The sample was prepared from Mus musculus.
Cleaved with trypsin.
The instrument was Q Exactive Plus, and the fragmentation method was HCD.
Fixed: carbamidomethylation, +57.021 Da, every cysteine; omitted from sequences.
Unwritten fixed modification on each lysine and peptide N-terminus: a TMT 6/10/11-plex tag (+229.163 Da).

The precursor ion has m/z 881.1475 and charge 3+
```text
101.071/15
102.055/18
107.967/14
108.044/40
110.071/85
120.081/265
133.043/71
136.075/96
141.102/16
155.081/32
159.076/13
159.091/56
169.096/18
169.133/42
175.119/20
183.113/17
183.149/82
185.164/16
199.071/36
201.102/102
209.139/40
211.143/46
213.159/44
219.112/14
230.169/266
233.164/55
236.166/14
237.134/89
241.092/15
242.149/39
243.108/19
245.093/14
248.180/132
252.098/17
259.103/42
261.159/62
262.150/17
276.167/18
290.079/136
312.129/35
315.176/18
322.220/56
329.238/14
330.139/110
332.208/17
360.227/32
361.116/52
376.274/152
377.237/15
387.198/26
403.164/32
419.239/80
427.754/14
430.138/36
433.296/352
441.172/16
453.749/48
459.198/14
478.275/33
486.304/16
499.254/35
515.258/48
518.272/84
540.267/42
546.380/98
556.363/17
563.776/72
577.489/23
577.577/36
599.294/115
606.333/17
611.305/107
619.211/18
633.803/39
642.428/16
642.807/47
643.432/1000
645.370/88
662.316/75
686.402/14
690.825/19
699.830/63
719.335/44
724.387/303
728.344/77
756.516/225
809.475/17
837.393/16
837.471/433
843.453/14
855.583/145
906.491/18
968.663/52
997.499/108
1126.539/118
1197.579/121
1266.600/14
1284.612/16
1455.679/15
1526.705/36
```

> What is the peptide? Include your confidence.
FM[+31.9898]ALICEASGGGAFLVLPLGK (90%)

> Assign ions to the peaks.
102.055	Imm-E
120.081	Imm-F
133.043	Imm-C(cam)
159.076	AS internal
183.149	LP-CO internal
185.164	LV-CO internal
211.143	LP internal
213.159	LV internal
219.112	AF internal
230.169	intact tag
233.164	FL-CO internal
243.108	GGGA internal
259.103	SGGG internal
261.159	FL internal
290.079	CE internal
322.220	y4++
360.227	FLV internal
361.116	CEA internal
376.274	y1
377.237	b1
403.164	ICE internal
433.296	y2
540.267	b2
546.380	y3
611.305	b3
643.432	y4
724.387	b4
756.516	y5
809.475	a5
837.471	b5
855.583	y6
968.663	y7
997.499	b6
1126.539	b7
1197.579	b8
1266.600	b9-H2O
1284.612	b9
1455.679	b12
1526.705	b13

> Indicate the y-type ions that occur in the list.
y1, y2, y3, y4, y5, y6 and y7.

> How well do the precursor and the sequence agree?
The expected m/z is 881.1548, making the error -8.3 ppm.

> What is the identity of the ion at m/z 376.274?
mz=376.274; ion=y1; description=the last residue (K), charge 1+